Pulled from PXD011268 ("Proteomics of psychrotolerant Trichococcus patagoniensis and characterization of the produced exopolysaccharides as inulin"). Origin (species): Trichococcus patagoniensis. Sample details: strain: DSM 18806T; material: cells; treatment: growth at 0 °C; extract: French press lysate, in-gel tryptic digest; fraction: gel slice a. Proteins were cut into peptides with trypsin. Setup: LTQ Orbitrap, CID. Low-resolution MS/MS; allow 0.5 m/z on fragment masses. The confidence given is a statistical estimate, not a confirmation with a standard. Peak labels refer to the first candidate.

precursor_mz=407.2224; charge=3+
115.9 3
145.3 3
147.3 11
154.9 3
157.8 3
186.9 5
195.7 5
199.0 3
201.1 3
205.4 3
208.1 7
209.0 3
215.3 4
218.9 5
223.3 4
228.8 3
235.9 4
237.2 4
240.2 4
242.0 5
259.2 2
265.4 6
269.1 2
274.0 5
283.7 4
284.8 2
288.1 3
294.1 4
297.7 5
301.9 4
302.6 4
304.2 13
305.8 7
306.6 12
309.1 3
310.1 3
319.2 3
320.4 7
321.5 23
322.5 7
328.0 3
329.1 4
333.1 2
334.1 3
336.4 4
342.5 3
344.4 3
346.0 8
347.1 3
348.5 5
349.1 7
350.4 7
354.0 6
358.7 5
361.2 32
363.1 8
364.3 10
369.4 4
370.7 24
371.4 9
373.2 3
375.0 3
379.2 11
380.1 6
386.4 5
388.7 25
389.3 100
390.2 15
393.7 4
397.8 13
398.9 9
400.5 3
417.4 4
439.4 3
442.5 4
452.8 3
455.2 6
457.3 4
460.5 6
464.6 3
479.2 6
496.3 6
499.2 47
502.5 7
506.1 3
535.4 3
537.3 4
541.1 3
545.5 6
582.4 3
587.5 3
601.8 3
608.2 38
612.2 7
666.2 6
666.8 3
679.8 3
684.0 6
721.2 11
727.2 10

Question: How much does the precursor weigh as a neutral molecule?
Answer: 1218.645 Da, obtained as 3 × (m/z − 1.00728).

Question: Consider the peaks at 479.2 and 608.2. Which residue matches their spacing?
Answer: gap=129.0; residue=glutamate (E); residue mass=129.0

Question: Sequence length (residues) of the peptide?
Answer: Its length is 10 residues.

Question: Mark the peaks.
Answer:
- 499.2: b4+
- 608.2: y5+
- 361.2: y6++
- 306.6: b5++
- 721.2: y6+
- 371.4: b6++
- 612.2: b5+
- 479.2: y4+

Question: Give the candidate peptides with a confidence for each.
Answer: RNDLIEQFGK
Probability correct: 85%

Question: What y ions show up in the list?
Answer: y4, y5 and y6.